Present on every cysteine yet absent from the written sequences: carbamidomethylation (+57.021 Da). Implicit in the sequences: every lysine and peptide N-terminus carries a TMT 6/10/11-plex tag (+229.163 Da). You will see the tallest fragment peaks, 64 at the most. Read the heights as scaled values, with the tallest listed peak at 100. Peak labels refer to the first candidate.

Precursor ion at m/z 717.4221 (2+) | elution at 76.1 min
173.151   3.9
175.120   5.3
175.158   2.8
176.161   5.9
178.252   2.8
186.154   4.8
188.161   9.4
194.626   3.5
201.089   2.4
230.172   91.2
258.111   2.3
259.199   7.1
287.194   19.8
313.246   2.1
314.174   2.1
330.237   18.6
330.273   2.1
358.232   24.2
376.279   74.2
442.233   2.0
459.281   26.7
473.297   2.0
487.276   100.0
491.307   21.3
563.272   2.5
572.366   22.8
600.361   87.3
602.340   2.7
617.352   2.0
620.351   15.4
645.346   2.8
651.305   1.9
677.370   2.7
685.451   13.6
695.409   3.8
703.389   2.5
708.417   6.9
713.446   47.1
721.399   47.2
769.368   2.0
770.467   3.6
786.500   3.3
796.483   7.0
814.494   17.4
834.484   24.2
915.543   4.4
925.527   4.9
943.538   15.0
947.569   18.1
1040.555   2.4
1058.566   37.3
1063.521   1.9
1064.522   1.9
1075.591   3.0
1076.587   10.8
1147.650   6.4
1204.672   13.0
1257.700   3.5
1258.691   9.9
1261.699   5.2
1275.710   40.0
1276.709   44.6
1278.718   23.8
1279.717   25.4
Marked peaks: 376.279 [y1 +K]; 491.307 [y2 +D]; 620.351 [y3 +E]; 721.399 [y4 +T]; 834.484 [y5 +I]; 947.569 [y6 +L]; 1147.650 [y8 +AE]; 287.194 [b1 +G]; 358.232 [b2 +A]; 487.276 [b3 +E]; 600.361 [b4 +L]; 713.446 [b5 +I]; 814.494 [b6 +T]; 943.538 [b7 +E]; 1058.566 [b8 +D]; 473.297 [y2-18]; 602.340 [y3-18]; 703.389 [y4-18]; 796.483 [b6-18]; 925.527 [b7-18]; 1040.555 [b8-18]; 259.199 [a1]; 330.237 [a2]; 459.281 [a3]; 572.366 [a4]; 685.451 [a5]; 786.500 [a6]; 915.543 [a7]; 708.417 [prec-18^2+]; 201.089 [AE internal]; 314.174 [AEL internal]; 230.172 [intact tag]
Top hit: GAELITEDK
How sure: confident, 99%
Could also be: n/a
Modified residues: only the fixed ones
Monoisotopic mass: 1432.8179 Da
Intensity explained: 76%
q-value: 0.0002
Protein match: Type I-B CRISPR-associated protein Cas8b/Csh1 (Dhaf_3939, B8FSG5)
Position in protein: 157-165
Organism: Desulfitobacterium hafniense
Measured neutral mass: 1432.830 Da
Stretches of unproven order: none

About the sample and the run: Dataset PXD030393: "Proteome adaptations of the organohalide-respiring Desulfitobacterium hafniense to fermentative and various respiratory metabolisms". Sample organism: Desulfitobacterium hafniense DCB-2. Protein cleavage by trypsin. For these measurements the instrument was Orbitrap Fusion Lumos and fragmentation was done by HCD.